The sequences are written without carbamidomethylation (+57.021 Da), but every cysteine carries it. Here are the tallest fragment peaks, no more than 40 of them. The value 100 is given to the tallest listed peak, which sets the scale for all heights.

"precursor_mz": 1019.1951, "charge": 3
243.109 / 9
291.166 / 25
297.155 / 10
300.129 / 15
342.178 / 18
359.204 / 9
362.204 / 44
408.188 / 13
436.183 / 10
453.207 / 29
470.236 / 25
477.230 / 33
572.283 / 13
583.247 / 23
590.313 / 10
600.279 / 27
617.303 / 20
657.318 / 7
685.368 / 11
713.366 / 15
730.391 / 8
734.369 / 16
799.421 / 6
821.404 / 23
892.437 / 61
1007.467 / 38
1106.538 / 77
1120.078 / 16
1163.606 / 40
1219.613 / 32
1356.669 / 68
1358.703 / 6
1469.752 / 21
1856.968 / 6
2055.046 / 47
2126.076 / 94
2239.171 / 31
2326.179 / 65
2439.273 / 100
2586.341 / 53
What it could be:
1. GLGNQFLSIAAQSDALLHIVDASGSIDASGK	99%
Intensity explained: 91%; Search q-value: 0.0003; Protein match: Putative GTP binding protein (NVIE_006170, A0A060HHK9); Protein positions: 91-121; Observed mass: 3054.563 Da; Residues the ladder does not order: G1-N4, A11-L16, G24-S25, S29-K31
Fragment ions:
243.109	internal NQ
291.166	y3
300.129	internal GNQ
342.178	b4
362.204	y4
453.207	b5-17
470.236	b5
477.230	y5
590.313	y6
600.279	b6-17
617.303	b6
713.366	b7-17
730.391	b7
734.369	y8
799.421	b8-18
821.404	y9
892.437	y10
1007.467	y11
1106.538	y12
1120.078	y23^2+
1163.606	y24^2+
1219.613	y13
1356.669	y14
1469.752	y15
2055.046	y21
2126.076	y22
2239.171	y23
2326.179	y24
2439.273	y25
2586.341	y26

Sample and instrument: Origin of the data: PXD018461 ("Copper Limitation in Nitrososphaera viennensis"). Origin (species): Nitrososphaera viennensis EN76. Experimental condition: strain: EN76; material: cells; treatment: copper limitation (TETA chelator); time: 13 days; extract: TRIzol protein extract. Digestion of the proteins employed trypsin. Tandem mass spectra were obtained on Q Exactive Plus. Fragment peaks have been charge-reduced to 1+ wherever their charge could be determined.